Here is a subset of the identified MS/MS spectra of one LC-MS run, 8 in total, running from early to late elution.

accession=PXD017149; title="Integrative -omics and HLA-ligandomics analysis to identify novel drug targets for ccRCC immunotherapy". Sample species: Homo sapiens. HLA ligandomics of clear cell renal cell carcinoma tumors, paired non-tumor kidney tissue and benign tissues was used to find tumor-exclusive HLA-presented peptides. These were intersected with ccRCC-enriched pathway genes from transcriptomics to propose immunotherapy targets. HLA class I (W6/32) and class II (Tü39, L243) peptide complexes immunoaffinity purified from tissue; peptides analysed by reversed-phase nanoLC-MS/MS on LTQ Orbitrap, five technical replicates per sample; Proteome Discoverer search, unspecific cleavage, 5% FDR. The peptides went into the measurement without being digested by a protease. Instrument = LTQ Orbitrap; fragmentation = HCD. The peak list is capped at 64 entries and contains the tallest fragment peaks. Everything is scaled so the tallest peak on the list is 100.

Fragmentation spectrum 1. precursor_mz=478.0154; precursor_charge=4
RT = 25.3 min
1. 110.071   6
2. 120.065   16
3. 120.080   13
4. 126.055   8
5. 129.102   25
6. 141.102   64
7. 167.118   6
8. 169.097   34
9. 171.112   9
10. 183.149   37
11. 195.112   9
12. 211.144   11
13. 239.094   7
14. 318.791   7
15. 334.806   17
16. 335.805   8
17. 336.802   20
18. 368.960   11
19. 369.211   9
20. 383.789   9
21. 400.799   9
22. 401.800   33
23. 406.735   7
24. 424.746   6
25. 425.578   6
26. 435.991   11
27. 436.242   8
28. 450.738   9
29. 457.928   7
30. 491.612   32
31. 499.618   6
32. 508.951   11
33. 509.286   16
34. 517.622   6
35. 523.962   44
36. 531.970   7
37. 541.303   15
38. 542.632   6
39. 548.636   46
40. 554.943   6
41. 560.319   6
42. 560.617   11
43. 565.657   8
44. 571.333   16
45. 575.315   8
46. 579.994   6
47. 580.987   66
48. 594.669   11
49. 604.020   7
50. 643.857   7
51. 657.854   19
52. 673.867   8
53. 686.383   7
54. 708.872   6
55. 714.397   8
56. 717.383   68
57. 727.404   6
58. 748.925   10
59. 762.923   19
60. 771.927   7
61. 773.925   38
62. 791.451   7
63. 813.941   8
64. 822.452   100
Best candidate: APPPISGGGYRARPAKAAAT
Confidence: fairly high, 90%
Alternatives: none
Fragment assignments: 120.065 -> y1 | 141.102 -> a2 | 167.118 -> internal PP-CO | 169.097 -> b2 | 183.149 -> internal PI-CO | 195.112 -> internal PP | 211.144 -> internal PI | 435.991 -> y18^4+ | 436.242 -> y18^4+ iso1 | 548.636 -> y17^3+ | 580.987 -> y18^3+ | 673.867 -> y14^2+ | 708.872 -> y15-NH3^2+ | 717.383 -> y15^2+ | 773.925 -> y16^2+ | 813.941 -> y17-NH3^2+ | 822.452 -> y17^2+

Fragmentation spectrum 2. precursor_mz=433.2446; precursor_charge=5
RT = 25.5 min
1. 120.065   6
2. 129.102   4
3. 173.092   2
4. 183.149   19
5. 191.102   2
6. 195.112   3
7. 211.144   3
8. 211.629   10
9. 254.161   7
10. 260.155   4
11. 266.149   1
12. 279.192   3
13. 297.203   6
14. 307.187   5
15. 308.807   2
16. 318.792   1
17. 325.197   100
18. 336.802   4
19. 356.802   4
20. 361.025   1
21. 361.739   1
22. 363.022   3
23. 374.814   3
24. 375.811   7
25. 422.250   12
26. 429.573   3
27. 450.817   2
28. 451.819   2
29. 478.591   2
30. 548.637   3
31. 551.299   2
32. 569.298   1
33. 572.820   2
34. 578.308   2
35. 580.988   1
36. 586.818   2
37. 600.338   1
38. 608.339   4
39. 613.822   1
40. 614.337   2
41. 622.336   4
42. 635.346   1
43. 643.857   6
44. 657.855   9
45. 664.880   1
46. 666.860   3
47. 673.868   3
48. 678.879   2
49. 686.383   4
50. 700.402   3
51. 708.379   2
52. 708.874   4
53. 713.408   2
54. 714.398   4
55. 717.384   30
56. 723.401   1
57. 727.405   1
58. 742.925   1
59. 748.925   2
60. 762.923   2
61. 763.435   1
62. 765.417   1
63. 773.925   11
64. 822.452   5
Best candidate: RPAPPPISGGGYRARPAKAAAT
Confidence: fairly high, 90%
Alternatives: none
Fragment assignments: 120.065 -> y1 | 173.092 -> y2-H2O | 183.149 -> internal PI-CO | 191.102 -> y2 | 195.112 -> internal PP | 211.144 -> internal PI | 211.629 -> b4^2+ | 254.161 -> b2 | 260.155 -> b5^2+ | 266.149 -> internal PAP | 297.203 -> a3 | 307.187 -> b3-H2O | 325.197 -> b3 | 422.250 -> b4 | 478.591 -> y15^3+ | 548.637 -> y17^3+ | 580.988 -> y18^3+ | 608.339 -> y12-NH3^2+ | 673.868 -> y14^2+ | 708.379 -> y15-H2O^2+ | 708.874 -> y15-NH3^2+ | 717.384 -> y15^2+ | 765.417 -> y16-NH3^2+ | 773.925 -> y16^2+ | 822.452 -> y17^2+

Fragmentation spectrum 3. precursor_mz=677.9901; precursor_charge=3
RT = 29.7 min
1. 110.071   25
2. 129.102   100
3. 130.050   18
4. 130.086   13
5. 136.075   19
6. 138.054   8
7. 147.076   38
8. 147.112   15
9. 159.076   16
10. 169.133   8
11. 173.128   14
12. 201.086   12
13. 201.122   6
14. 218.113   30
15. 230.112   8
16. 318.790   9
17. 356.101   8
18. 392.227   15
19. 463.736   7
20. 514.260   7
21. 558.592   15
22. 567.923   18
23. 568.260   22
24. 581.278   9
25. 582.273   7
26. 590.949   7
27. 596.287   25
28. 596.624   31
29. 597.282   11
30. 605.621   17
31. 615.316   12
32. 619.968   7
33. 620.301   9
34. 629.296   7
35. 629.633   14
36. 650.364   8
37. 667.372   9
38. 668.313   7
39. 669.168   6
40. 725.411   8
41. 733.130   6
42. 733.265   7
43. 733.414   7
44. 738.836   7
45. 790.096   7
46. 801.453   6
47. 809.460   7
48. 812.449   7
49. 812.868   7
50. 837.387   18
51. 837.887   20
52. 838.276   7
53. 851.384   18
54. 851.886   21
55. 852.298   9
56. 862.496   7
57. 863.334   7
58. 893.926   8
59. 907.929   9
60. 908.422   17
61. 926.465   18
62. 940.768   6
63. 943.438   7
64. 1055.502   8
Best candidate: DNTRKPVDEYKDCHLAQ
Confidence: fairly high, 90%
Alternatives: none
Fragment assignments: 110.071 -> H immonium | 130.050 -> y1-NH3 | 136.075 -> Y immonium | 147.076 -> y1 | 201.086 -> y2-NH3 | 218.113 -> y2 | 356.101 -> internal DCH | 463.736 -> b8^2+ | 615.316 -> b5 | 851.384 -> b14^2+ | 851.886 -> b14^2+ iso1 | 907.929 -> b15^2+ | 926.465 -> b8 | 943.438 -> b16^2+ | 1055.502 -> b9

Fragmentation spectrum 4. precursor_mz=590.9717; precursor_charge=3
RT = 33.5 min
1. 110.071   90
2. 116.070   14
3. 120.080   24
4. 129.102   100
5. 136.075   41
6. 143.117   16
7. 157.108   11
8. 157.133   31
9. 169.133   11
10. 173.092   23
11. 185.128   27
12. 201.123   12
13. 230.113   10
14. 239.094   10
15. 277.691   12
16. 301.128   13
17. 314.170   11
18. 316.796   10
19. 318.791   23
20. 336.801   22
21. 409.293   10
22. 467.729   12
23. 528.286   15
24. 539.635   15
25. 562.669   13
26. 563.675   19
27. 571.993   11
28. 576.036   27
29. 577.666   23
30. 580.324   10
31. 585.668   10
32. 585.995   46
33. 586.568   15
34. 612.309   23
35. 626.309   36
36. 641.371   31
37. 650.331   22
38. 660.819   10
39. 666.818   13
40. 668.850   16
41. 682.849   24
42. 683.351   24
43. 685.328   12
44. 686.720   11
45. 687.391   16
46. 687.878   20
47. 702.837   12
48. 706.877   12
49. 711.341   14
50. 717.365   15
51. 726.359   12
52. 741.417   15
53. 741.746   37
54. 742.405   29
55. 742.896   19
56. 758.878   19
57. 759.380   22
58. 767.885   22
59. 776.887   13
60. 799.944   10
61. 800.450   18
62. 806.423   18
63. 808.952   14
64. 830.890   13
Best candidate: LAEYHAKATEHLSTLS
Confidence: fairly high, 90%
Alternatives: none
Fragment assignments: 110.071 -> H immonium | 136.075 -> Y immonium | 157.133 -> a2 | 185.128 -> b2 | 201.123 -> y2-H2O | 314.170 -> b3 | 626.309 -> b11^2+ | 682.849 -> b12^2+ | 683.351 -> b12^2+ iso1 | 685.328 -> b6 | 717.365 -> b13-H2O^2+ | 726.359 -> b13^2+ | 767.885 -> b14-H2O^2+ | 776.887 -> b14^2+

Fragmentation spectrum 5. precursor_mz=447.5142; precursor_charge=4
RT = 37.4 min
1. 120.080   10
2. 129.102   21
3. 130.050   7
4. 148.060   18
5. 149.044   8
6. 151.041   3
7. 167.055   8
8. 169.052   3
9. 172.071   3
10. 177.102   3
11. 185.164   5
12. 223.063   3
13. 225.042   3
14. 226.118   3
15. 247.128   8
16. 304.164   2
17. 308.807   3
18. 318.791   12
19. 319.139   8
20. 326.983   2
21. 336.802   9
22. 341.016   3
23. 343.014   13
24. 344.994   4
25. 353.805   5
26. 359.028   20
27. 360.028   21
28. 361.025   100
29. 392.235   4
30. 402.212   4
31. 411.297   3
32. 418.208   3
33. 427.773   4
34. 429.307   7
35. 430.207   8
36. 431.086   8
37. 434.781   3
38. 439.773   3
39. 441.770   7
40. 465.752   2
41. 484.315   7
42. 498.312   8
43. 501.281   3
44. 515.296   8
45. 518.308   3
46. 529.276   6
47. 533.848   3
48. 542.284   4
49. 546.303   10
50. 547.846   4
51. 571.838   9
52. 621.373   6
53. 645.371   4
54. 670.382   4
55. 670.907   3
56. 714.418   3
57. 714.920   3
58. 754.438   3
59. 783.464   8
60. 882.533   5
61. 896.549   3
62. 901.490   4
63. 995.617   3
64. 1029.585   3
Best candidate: KNGFVVLKGRPCKIVE
Confidence: high, 99%
Alternatives: none
Fragment assignments: 120.080 -> F immonium | 130.050 -> y1-H2O | 148.060 -> y1 | 226.118 -> b2-NH3 | 247.128 -> y2 | 304.164 -> internal GFV | 319.139 -> internal NGF | 418.208 -> internal NGFV | 430.207 -> b4-NH3 | 515.296 -> y9^2+ | 518.308 -> a5 | 529.276 -> b5-NH3 | 546.303 -> b5 | 571.838 -> y10^2+ | 621.373 -> y11^2+ | 645.371 -> b6 | 670.907 -> y12^2+ | 714.418 -> b13^2+ | 714.920 -> b13^2+ iso1 | 901.490 -> y8 | 1029.585 -> y9

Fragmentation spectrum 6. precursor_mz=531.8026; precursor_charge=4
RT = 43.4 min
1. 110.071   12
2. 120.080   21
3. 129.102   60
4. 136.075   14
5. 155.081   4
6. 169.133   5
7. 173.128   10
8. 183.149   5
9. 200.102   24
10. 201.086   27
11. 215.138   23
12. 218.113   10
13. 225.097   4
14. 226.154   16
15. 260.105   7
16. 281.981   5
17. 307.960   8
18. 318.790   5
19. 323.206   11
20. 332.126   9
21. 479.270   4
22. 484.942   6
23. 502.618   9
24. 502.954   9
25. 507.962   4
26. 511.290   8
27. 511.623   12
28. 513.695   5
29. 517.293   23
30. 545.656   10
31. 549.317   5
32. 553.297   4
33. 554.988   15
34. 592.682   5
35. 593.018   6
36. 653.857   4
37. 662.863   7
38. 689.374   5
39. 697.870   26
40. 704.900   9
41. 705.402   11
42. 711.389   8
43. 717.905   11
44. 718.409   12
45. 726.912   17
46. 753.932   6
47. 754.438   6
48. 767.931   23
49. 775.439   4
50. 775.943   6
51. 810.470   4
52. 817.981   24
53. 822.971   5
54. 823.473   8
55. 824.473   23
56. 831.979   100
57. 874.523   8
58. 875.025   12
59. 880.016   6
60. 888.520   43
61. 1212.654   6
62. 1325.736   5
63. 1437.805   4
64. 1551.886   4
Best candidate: KPPKPVSKMRMATPLLMQA
Confidence: fairly high, 90%
Alternatives: none
Fragment assignments: 200.102 -> y2-H2O | 201.086 -> y2-NH3 | 218.113 -> y2 | 226.154 -> b2 | 260.105 -> internal MQ | 323.206 -> b3 | 332.126 -> y3-NH3 | 484.942 -> b13^3+ | 517.293 -> b14^3+ | 554.988 -> b15^3+ | 592.682 -> b16^3+ | 593.018 -> b16^3+ iso1 | 717.905 -> b13-H2O^2+ | 718.409 -> b13-H2O^2+ iso1 | 726.912 -> b13^2+ | 775.439 -> b14^2+ | 775.943 -> b14^2+ iso1 | 822.971 -> b15-H2O^2+ | 823.473 -> b15-H2O^2+ iso1 | 831.979 -> b15^2+ | 888.520 -> b16^2+

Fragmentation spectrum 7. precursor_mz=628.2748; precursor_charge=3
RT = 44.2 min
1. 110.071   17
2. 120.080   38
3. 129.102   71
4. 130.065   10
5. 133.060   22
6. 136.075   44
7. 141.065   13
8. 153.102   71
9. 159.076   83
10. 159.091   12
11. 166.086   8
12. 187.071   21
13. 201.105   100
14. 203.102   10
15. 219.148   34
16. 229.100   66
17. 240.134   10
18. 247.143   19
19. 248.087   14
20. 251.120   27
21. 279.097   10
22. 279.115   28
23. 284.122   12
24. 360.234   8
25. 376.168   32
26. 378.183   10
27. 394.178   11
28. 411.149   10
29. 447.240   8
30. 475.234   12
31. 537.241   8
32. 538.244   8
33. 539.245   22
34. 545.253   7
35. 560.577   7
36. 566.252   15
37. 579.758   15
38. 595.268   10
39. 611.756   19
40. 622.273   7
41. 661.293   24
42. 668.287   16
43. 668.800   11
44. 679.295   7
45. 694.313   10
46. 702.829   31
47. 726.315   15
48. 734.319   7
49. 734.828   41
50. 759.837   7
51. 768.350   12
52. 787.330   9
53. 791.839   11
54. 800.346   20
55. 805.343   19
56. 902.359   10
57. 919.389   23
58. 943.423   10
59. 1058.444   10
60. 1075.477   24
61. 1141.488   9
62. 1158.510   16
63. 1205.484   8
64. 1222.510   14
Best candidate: DAPMFVM[Oxidation]GVNHEKYDN
Confidence: high, 99%
Alternatives: none
Fragment assignments: 110.071 -> H immonium | 120.080 -> F immonium | 133.060 -> y1 | 136.075 -> Y immonium | 159.076 -> a2 | 187.071 -> b2 | 201.105 -> internal PM-CO | 219.148 -> internal FV-CO | 229.100 -> internal PM | 247.143 -> internal FV | 248.087 -> y2 | 251.120 -> internal MF-CO | 279.097 -> internal YD | 279.115 -> internal MF | 284.122 -> b3 | 376.168 -> internal PMF | 378.183 -> internal MFV | 394.178 -> internal FVM[Oxidation] | 411.149 -> y3 | 475.234 -> internal PMFV | 538.244 -> y9^2+ | 539.245 -> y4 | 566.252 -> y14^3+ | 579.758 -> y10-CH4SO^2+ | 611.756 -> y10^2+ | 622.273 -> parent-H2O^3+ | 661.293 -> b6 | 668.287 -> y5 | 679.295 -> internal PMFVM[Oxidation]G | 702.829 -> y12-CH4SO^2+ | 726.315 -> y12-NH3^2+ | 734.828 -> y12^2+ | 768.350 -> y13-CH4SO^2+ | 787.330 -> y6-H2O | 791.839 -> y13-NH3^2+ | 800.346 -> y13^2+ | 805.343 -> y6 | 902.359 -> y7-NH3 | 919.389 -> y7 | 1058.444 -> y9-NH3 | 1075.477 -> y9 | 1158.510 -> y10-CH4SO | 1205.484 -> y10-NH3 | 1222.510 -> y10

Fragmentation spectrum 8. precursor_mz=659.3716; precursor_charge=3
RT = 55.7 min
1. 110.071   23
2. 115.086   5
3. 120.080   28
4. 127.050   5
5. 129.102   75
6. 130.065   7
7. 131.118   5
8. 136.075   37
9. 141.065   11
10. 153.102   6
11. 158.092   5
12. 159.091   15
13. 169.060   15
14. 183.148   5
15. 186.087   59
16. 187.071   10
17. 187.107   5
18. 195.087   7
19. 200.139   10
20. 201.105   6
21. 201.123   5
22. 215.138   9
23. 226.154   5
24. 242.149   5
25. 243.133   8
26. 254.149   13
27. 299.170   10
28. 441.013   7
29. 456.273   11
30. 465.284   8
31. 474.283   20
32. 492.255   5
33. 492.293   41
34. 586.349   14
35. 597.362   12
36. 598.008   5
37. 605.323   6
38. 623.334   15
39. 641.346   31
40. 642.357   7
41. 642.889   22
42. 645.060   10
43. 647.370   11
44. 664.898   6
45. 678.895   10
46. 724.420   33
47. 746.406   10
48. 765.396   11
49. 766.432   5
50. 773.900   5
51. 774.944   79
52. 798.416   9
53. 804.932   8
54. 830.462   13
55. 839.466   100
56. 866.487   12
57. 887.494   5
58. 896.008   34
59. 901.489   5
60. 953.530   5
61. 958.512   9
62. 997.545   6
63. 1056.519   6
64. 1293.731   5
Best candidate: ANIETYLLEKSRAIRQA
Confidence: fairly high, 90%
Alternatives: none
Fragment assignments: 136.075 -> Y immonium | 158.092 -> a2 | 169.060 -> b2-NH3 | 186.087 -> b2 | 215.138 -> internal IE-CO | 243.133 -> internal IE | 299.170 -> b3 | 465.284 -> y8^2+ | 586.349 -> y10^2+ | 642.889 -> y11^2+ | 724.420 -> y12^2+ | 766.432 -> y13-NH3^2+ | 774.944 -> y13^2+ | 830.462 -> y14-H2O^2+ | 839.466 -> y14^2+ | 887.494 -> y15-NH3^2+ | 896.008 -> y15^2+